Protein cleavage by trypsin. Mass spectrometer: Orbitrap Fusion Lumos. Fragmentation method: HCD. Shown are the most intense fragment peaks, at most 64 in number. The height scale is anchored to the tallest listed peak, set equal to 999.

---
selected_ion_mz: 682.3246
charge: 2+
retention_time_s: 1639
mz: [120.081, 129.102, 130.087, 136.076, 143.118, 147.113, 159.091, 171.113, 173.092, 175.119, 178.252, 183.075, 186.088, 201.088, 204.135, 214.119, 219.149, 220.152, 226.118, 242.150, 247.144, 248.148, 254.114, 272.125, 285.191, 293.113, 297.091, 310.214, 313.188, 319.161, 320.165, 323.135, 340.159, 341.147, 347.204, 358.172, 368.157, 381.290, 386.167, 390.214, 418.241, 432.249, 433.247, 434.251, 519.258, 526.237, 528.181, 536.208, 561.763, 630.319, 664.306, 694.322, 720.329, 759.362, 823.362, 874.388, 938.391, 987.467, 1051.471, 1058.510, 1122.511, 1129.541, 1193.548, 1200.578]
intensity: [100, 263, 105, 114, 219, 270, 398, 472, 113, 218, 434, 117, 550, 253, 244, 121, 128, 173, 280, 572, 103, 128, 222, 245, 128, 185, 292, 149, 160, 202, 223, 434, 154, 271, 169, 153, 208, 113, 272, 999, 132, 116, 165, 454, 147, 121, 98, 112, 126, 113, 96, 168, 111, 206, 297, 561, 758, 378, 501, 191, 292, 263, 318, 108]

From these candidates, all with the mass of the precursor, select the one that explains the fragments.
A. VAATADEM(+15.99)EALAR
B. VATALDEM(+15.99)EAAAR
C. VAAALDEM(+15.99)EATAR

VAAALDEM(+15.99)EATAR, candidate C. Matched b and y ions per candidate: 6 for A, 4 for B and 14 for C.

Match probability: 90%
Peak identities: 143.118 -> a2, 171.113 -> b2, 175.119 -> y1, 214.119 -> int. AAA, 242.150 -> b3, 285.191 -> a4, 313.188 -> b4, 347.204 -> y3, 418.241 -> y4, 526.237 -> y9^2, 561.763 -> y10^2, 630.319 -> y6-CH4SO, 694.322 -> y6, 759.362 -> y7-CH4SO, 823.362 -> y7, 874.388 -> y8-CH4SO, 938.391 -> y8, 1051.471 -> y9, 1058.510 -> y10-CH4SO, 1122.511 -> y10, 1193.548 -> y11